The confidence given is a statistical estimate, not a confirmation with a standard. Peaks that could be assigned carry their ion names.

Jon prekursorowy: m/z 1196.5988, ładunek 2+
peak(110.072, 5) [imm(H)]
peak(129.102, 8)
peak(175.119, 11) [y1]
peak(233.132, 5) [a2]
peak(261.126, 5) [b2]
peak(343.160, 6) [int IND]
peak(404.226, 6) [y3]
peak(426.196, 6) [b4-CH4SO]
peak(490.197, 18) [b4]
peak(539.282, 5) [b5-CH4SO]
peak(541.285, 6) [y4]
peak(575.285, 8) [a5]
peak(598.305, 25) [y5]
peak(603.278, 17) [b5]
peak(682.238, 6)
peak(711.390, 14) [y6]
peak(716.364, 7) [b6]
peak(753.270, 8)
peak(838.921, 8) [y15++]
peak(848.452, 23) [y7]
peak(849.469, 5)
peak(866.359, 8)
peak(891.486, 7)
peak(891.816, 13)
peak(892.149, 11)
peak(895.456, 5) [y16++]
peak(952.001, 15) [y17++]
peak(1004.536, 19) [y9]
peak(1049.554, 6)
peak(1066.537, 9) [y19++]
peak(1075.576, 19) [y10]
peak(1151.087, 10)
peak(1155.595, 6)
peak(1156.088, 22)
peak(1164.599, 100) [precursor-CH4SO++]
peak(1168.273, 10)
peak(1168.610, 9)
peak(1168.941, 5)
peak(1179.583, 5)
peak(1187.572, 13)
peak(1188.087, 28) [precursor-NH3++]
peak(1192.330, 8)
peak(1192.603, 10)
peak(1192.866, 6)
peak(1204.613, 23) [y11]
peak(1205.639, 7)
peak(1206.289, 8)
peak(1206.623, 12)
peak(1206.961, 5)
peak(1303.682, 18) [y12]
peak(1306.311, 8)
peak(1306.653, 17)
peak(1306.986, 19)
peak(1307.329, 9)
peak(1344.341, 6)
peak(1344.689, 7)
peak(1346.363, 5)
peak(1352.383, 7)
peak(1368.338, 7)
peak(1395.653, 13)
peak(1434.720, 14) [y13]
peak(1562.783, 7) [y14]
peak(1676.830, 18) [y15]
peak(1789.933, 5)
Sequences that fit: {"M[Oxidation]INDLINQMVEAGVHLGHQTR": "99%"}
Formula: C100H166N32O32S2; Calculated monoisotopic mass: 2391.1787 Da; Mass error: +1.8 ppm; Matched intensity: 59%; Bonds covered: 16 of 20; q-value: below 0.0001; Protein: Small ribosomal subunit protein uS2 (rpsB, B2UPX6); Location: 1-21; Precursor neutral mass: 2391.183 Da

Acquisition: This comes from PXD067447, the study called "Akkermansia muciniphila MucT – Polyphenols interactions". The material is from Akkermansia muciniphila ATCC BAA-835. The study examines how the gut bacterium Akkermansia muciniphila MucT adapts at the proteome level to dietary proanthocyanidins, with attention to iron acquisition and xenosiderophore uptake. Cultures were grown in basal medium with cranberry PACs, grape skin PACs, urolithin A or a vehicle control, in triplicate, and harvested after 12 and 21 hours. Sample details: strain: MucT (ATCC BAA-835); material: cells; medium: basal medium; treatment: vehicle control; time: 21 h. Peptides were produced with trypsin as the protease. Mass spectrometer: Orbitrap Exploris 480. Fragmentation method: HCD.